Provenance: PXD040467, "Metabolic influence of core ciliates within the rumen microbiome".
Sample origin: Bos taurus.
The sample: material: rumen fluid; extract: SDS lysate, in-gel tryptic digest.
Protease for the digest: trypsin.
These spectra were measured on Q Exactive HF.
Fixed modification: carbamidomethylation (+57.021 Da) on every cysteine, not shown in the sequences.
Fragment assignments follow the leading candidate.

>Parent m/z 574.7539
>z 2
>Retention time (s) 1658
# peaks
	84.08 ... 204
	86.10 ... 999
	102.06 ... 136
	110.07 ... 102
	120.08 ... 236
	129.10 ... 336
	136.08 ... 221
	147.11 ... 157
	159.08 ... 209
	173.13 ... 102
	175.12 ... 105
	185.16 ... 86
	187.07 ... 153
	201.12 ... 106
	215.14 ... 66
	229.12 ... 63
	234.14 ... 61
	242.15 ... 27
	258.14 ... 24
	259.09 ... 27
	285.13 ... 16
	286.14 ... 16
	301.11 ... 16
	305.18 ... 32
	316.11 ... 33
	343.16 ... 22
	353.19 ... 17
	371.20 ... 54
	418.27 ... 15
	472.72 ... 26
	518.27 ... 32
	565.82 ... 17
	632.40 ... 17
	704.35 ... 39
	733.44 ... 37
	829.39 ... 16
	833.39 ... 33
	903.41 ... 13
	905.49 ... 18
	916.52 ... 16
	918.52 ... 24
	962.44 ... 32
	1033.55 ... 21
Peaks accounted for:
  147.11 y1 +K
  234.14 y2 +S
  371.20 y3 +H
  518.27 y4 +F
  704.35 y5 +W
  833.39 y6 +E
  962.44 y7 +E
  187.07 b2 +DA
  316.11 b3 +E
  129.10 y1-H2O
  353.19 y3-H2O
  472.72 y7-H2O++
  159.08 a2
  84.08 imm(K-NH3)
  102.06 imm(E)
  110.07 imm(H)
  120.08 imm(F)
Potential peptides:
1) DAEEWFHSK, 99%
Chemical formula: C52H69N13O17
Calculated monoisotopic mass: 1147.4934 Da
Matched intensity: 47%
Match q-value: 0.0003
Organism: Bos taurus
Measured neutral mass: 1147.493 Da
Stretches of unproven order: D1-A2